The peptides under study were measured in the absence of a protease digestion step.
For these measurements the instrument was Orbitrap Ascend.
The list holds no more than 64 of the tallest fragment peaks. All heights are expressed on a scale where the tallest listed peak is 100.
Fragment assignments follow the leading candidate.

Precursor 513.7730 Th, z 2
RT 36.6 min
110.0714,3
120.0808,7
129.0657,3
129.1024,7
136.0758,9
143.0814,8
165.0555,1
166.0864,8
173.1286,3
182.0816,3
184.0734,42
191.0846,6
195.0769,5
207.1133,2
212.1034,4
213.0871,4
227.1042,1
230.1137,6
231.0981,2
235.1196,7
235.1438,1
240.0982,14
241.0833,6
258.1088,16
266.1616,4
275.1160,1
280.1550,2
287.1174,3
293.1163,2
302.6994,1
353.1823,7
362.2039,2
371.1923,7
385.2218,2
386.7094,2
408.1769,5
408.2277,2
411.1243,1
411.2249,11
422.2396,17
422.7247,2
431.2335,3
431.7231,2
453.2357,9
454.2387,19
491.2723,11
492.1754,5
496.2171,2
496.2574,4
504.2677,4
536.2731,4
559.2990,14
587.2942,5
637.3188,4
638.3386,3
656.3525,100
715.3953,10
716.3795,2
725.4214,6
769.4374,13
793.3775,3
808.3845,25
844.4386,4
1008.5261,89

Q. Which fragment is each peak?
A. y1+ +F = 166.0864; y4+ +KGA = 422.2396; y5+ +H = 559.2990; y5++ = 280.1550; y6+ +P = 656.3525; y7+ +I = 769.4374; y7++ = 385.2218; b2+ +QE = 258.1088; b3+ +I = 371.1923; b8++ = 431.2335; b2-H2O+ = 240.0982; b2-NH3+ = 241.0833; b3-H2O+ = 353.1823; b5-H2O+ = 587.2942; b6-H2O+ = 715.3953; b6-NH3+ = 716.3795; b7-H2O++ = 386.7094; b8-NH3+ = 844.4386; a2+ = 230.1137; internal-GA = 129.0657; internal-PH = 235.1196; internal-HK = 266.1616; internal-PHKGA = 491.2723; imm H = 110.0714; imm F = 120.0808

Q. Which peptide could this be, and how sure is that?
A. QEIPHKGAF, firm